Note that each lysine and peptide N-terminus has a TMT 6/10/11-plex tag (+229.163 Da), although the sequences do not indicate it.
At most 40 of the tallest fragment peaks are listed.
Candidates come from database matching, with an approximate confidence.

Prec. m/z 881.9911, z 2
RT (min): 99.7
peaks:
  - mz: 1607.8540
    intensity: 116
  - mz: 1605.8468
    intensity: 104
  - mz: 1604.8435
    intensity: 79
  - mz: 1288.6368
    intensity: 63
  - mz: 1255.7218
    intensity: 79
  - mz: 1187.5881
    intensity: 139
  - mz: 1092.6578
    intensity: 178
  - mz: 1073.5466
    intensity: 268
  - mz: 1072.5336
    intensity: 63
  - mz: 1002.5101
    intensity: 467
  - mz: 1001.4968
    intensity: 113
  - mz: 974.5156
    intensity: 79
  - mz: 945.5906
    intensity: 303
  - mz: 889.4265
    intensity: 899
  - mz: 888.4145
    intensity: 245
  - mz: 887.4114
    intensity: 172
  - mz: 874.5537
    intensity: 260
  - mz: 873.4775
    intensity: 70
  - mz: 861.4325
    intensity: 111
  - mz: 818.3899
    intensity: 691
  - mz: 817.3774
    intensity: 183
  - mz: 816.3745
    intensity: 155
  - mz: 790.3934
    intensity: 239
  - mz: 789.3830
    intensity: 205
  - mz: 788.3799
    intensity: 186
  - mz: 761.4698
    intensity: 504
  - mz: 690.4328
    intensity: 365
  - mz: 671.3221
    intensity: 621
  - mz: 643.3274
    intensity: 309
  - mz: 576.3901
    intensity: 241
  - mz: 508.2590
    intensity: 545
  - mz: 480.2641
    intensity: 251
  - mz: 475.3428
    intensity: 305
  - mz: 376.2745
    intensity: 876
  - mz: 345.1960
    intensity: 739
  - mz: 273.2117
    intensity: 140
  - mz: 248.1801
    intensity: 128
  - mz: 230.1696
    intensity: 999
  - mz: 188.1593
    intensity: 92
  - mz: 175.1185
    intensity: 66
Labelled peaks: 230.1696 cleaved tag | 889.4265 b5 | 376.2745 y1 | 345.1960 b1 | 818.3899 b4 | 671.3221 b3 | 508.2590 b2 | 761.4698 y5 | 1002.5101 b6 | 690.4328 y4 | 643.3274 a3 | 475.3428 y2 | 945.5906 y7 | 1073.5466 b7 | 874.5537 y6 | 480.2641 a2 | 576.3901 y3 | 790.3934 a4 | 1092.6578 y8 | 1187.5881 b8 | 861.4325 a5 | 974.5156 a6 | 1255.7218 y9 | 873.4775 prec-NH3++ | 1288.6368 b9
Assignment: DYYFALANTVK [confident]
Modifications: only the fixed ones; Molecular formula: C78[13C]8H129N15[15N]2O22; Matched intensity: 82%; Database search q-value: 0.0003; Taxon: Drosophila melanogaster

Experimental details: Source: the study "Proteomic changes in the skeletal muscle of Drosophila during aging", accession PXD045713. Organism(s): Drosophila melanogaster. Sample details: run type: fraction series; strain: w1118; material: thorax (skeletal muscle), male; mixed conditions: age 1 week and 8 weeks; fraction: 3. The digest was prepared with trypsin. How were the spectra acquired? On Orbitrap Fusion, using HCD.